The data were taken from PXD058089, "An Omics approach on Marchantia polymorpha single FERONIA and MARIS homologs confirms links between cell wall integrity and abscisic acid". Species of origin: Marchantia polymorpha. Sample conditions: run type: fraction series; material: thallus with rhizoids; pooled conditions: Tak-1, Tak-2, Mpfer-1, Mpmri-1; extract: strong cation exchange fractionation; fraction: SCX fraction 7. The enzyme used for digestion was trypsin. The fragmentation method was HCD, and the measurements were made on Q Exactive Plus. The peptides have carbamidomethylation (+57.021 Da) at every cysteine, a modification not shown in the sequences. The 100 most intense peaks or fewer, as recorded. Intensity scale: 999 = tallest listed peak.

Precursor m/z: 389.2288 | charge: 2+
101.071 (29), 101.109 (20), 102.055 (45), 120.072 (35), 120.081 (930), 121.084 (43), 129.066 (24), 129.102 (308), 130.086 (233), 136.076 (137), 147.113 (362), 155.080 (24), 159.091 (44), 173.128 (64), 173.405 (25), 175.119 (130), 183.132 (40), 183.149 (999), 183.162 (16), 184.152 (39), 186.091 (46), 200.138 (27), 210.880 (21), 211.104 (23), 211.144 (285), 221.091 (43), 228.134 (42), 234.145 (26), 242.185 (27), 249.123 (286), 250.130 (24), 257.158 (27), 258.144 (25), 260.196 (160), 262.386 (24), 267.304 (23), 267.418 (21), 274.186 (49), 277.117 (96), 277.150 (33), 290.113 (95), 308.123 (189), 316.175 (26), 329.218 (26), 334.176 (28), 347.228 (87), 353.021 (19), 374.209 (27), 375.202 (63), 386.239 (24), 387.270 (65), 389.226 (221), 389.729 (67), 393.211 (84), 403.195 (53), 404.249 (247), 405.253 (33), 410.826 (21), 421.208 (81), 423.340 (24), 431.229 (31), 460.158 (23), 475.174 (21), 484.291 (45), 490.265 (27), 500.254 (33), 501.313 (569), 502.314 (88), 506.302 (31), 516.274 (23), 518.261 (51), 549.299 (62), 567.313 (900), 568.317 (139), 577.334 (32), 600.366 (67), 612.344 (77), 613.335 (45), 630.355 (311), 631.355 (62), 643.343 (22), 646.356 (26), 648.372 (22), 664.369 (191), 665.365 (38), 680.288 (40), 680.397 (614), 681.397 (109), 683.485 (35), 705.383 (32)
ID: PLYGSLK
Confidence in the match: 0.99
Modifications: none; Monoisotopic mass: 776.4432 Da; Precursor mass error: -0.2 ppm; Intensity explained: 57%; Bond coverage: 6 of 6; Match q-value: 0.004; Residues the ladder does not order: none
Peaks accounted for: a2 = 183.15; y5 = 567.31; y6 = 680.40; y1 = 147.11; y1-H2O = 129.10; b2 = 211.14; y4 = 404.25; y1-NH3 = 130.09; precursor^2 = 389.23; int YGS = 308.12; y2 = 260.20; y5 M+1 = 568.32; immonium Y = 136.08; y6 M+1 = 681.40; int YGS-H2O = 290.11; y3 = 347.23; int LYGS = 421.21; precursor^2 M+1 = 389.73; y5-H2O = 549.30; b5 = 518.26; b6-H2O = 613.34; int YG = 221.09; a2 M+1 = 184.15; y4 M+1 = 405.25; b5-H2O = 500.25; b4 = 431.23; int LYG = 334.18; y2-H2O = 242.19; b3 = 374.21; a5 = 490.27; y3-H2O = 329.22; int GSL = 258.14; y4-H2O = 386.24; immonium K = 101.11